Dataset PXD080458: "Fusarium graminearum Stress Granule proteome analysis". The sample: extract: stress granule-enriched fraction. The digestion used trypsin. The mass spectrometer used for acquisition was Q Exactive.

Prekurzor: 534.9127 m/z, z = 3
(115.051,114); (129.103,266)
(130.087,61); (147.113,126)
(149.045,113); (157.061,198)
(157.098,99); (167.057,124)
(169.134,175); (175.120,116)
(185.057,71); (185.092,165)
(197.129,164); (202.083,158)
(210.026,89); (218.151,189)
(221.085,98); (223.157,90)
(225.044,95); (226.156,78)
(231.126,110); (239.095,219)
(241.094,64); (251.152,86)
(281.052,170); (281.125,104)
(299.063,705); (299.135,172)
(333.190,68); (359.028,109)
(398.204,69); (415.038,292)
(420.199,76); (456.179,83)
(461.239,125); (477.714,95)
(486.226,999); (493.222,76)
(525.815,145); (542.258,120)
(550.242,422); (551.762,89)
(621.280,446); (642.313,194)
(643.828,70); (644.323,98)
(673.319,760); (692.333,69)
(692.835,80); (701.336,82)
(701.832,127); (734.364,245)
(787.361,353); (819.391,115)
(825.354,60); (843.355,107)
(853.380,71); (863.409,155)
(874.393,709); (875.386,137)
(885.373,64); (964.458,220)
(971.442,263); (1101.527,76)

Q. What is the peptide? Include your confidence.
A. SNDGKHTELAGC[+57.0215]SAR (very high)

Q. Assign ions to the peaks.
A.
175.120	y1
185.057	b2-NH3
202.083	b2
333.190	y3
493.222	y4
542.258	y10-H2O++
550.242	y5
621.280	y6
643.828	y12++
692.333	y13-H2O++
692.835	y13-H2O++ isotope
701.336	y13++
701.832	y13++ isotope
734.364	y7
863.409	y8
964.458	y9
1101.527	y10
Likely interfering peptide: VPSNPDNEAK, charge 2, m/z 535.76; its peaks: y1 147.113, b2 197.129, y2 218.151, b4 398.204, y4 461.239, y6 673.319, y7 787.361, y8 874.393, y9 971.442